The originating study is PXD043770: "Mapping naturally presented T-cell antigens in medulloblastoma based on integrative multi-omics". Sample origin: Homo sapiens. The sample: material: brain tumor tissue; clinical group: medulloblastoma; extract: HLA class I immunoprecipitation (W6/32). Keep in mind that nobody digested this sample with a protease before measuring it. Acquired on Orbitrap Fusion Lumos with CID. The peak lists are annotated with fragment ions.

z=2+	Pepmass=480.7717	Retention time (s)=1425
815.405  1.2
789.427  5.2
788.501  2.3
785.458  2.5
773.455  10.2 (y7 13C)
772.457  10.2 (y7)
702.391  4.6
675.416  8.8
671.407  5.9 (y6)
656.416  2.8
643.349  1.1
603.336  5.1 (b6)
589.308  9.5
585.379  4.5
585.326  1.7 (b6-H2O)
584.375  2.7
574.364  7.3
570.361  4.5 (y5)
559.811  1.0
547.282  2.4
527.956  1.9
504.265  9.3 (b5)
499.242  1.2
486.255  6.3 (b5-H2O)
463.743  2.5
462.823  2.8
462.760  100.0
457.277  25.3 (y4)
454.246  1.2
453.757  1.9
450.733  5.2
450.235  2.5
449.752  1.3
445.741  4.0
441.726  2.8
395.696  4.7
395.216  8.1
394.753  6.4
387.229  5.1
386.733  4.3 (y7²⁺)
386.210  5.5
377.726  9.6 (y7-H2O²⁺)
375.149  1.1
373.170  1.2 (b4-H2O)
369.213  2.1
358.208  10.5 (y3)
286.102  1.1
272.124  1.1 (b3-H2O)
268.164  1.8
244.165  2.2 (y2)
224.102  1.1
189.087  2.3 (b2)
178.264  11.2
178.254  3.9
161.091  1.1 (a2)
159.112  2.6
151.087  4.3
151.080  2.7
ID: STTTIVNPK (99%)
Molecular formula: C41H73N11O15 | Calculated mass: 959.5288 Da | Precursor error: +0.1 ppm | Backbone bonds with an ion: 6 of 8 | Protein: Kinesin-like protein KIF1A (KIF1A, Q12756) | Location: 33-41 | Protein's organism: Homo sapiens | Neutral mass: 959.529 Da | Order not fixed by the main ion series: S1-T2, P8-K9